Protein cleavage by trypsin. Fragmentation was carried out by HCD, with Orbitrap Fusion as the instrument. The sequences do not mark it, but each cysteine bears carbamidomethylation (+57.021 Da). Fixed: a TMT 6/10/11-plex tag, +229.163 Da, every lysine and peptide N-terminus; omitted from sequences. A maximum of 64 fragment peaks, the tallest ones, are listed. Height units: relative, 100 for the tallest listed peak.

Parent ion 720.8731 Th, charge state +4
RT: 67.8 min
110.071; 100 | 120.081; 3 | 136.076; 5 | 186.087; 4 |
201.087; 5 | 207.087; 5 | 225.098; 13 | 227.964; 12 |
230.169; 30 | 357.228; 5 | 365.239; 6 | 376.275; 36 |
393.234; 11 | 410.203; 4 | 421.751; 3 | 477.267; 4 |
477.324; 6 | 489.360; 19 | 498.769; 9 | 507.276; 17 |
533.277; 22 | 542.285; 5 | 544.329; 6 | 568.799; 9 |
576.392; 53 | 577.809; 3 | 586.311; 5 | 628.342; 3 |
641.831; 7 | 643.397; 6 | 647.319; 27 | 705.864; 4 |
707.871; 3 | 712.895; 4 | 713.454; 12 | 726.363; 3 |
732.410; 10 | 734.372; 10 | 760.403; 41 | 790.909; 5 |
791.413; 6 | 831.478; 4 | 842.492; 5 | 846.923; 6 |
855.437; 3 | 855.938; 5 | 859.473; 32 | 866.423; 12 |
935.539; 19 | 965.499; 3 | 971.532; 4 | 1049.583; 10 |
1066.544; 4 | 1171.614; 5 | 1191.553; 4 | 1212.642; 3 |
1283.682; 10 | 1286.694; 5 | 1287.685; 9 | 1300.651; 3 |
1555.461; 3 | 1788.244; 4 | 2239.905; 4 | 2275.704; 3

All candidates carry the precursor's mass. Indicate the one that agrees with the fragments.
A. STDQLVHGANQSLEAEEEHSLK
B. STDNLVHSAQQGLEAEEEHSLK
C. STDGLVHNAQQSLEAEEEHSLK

Answer: B
The matched b and y ions number 15 for A, 23 for B and 15 for C.

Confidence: 99%
Peak annotations: 110.071 (immonium H), 186.087 (int(QG)), 201.087 (int(EA)), 207.087 (int(HS-H2O)), 225.098 (int(HS)), 230.169 (tag ion), 357.228 (y(4)++), 376.275 (y(1)), 421.751 (y(5)++), 477.267 (y(6)-H2O++), 489.360 (y(2)), 498.769 (b(7)++), 533.277 (b(3)), 542.285 (b(8)++), 568.799 (b(9)-H2O++), 576.392 (y(3)), 577.809 (b(9)++), 586.311 (y(8)++), 641.831 (b(10)++), 647.319 (b(4)), 705.864 (b(11)++), 713.454 (y(4)), 732.410 (a(5)), 734.372 (b(12)++), 760.403 (b(5)), 790.909 (b(13)++), 791.413 (b(13)++ isotope), 831.478 (a(6)), 842.492 (y(5)), 846.923 (b(14)-NH3++), 855.437 (b(14)++), 855.938 (b(14)++ isotope), 859.473 (b(6)), 971.532 (y(6)), 1066.544 (b(8)-NH3), 1171.614 (y(8)), 1300.651 (y(9))